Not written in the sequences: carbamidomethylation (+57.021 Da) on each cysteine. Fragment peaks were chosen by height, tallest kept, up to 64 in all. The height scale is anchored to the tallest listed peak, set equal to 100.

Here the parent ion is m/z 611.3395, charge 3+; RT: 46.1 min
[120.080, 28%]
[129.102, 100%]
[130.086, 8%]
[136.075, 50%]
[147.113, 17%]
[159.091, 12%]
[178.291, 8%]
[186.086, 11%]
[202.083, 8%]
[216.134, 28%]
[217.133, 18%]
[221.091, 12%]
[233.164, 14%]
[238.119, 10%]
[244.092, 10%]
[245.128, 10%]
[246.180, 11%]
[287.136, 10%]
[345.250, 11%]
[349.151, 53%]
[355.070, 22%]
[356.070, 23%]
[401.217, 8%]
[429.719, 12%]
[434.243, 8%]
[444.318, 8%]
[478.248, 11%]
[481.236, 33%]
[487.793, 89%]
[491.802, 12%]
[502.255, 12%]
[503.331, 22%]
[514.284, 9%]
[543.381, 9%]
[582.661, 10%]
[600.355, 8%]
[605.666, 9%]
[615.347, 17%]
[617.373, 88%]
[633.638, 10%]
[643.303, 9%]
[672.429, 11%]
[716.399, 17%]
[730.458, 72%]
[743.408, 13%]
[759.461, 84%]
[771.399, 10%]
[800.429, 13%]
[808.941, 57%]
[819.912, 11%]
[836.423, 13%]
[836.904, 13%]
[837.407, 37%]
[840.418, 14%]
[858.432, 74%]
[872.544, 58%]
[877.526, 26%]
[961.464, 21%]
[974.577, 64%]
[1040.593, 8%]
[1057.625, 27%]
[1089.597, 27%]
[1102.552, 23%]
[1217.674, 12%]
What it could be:
1. SKGQTLQDPFLNSLRK (confidence 99%)
Modified residues: none
Calculated monoisotopic mass: 1830.9952 Da
Explained intensity: 59%
Backbone bonds with an ion: 10 of 15
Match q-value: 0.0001
Assigned peaks:
[120.080, 28%] "imm(F)"
[129.102, 100%] "y1-18"
[130.086, 8%] "y1-17"
[136.075, 50%] "unknown"
[147.113, 17%] "y1"
[159.091, 12%] "unknown"
[178.291, 8%] "unknown"
[186.086, 11%] "int GQ"
[202.083, 8%] "int NS"
[216.134, 28%] "b2"
[217.133, 18%] "int PF-28"
[221.091, 12%] "unknown"
[233.164, 14%] "unknown"
[238.119, 10%] "unknown"
[244.092, 10%] "int QD"
[245.128, 10%] "int PF"
[246.180, 11%] "unknown"
[287.136, 10%] "int GQT"
[345.250, 11%] "unknown"
[349.151, 53%] "unknown"
[355.070, 22%] "unknown"
[356.070, 23%] "unknown"
[401.217, 8%] "b4"
[429.719, 12%] "b8(2+)"
[434.243, 8%] "unknown"
[444.318, 8%] "unknown"
[478.248, 11%] "b9(2+)"
[481.236, 33%] "unknown"
[487.793, 89%] "y8(2+)"
[491.802, 12%] "unknown"
[502.255, 12%] "unknown"
[503.331, 22%] "y4"
[514.284, 9%] "unknown"
[543.381, 9%] "unknown"
[582.661, 10%] "unknown"
[600.355, 8%] "unknown"
[605.666, 9%] "precursor-17(3+)"
[615.347, 17%] "b6"
[617.373, 88%] "y5"
[633.638, 10%] "unknown"
[643.303, 9%] "unknown"
[672.429, 11%] "unknown"
[716.399, 17%] "y12(2+)"
[730.458, 72%] "y6"
[743.408, 13%] "b7"
[759.461, 84%] "unknown"
[771.399, 10%] "unknown"
[800.429, 13%] "y14-17(2+)"
[808.941, 57%] "y14(2+)"
[819.912, 11%] "unknown"
[836.423, 13%] "unknown"
[836.904, 13%] "unknown"
[837.407, 37%] "unknown"
[840.418, 14%] "b8-18"
[858.432, 74%] "b8"
[872.544, 58%] "unknown"
[877.526, 26%] "y7"
[961.464, 21%] "unknown"
[974.577, 64%] "y8"
[1040.593, 8%] "unknown"
[1057.625, 27%] "unknown"
[1089.597, 27%] "y9"
[1102.552, 23%] "b10"
[1217.674, 12%] "y10"
Probable second peptide in the scan: YGQISEVVVVK (2+, m/z 610.85): b2 221.091, y2 246.180, y3 345.250, b3 349.151, y4 444.318, y6 672.429, y7 759.461, y8 872.544, y10 1057.625

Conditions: Enzyme: trypsin. Instrument: LTQ Orbitrap; fragmentation: HCD.